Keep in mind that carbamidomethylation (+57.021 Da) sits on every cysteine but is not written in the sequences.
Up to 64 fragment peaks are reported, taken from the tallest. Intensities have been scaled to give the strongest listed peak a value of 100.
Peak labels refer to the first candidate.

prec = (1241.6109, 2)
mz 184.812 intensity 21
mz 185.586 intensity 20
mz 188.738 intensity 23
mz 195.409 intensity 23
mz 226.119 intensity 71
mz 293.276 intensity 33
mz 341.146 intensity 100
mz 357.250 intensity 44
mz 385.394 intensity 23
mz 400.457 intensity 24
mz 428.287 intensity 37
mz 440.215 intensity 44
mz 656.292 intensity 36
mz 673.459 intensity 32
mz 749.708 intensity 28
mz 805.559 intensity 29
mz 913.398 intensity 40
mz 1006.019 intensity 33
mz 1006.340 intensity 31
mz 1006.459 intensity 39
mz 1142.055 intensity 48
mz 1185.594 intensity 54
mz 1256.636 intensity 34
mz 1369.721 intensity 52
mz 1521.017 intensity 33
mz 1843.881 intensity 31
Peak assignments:
341.15,int PQD
357.25,y3
428.29,y4
440.22,int PQDV
656.29,int PQDVTD
1185.59,y10
1256.64,y11
1369.72,y12
Peptide call: SIPQDVTDEQLADFFSNFAPIK, probability 60% or another sequence or form, probability 40%
Neutral mass: 2481.207 Da

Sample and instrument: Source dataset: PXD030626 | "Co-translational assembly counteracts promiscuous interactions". Species: Saccharomyces cerevisiae. Strep-Tactin affinity pull-down eluates reduced (TCEP), alkylated (IAA), S-trap tryptic digestion, OASIS desalting; nano-LC C18 (50 cm) 90 min gradient, data-dependent HCD on Orbitrap Fusion Lumos. The protease used was trypsin. Data were collected on Orbitrap Fusion Lumos. Charge deconvolution was applied to those fragments whose charge was readable.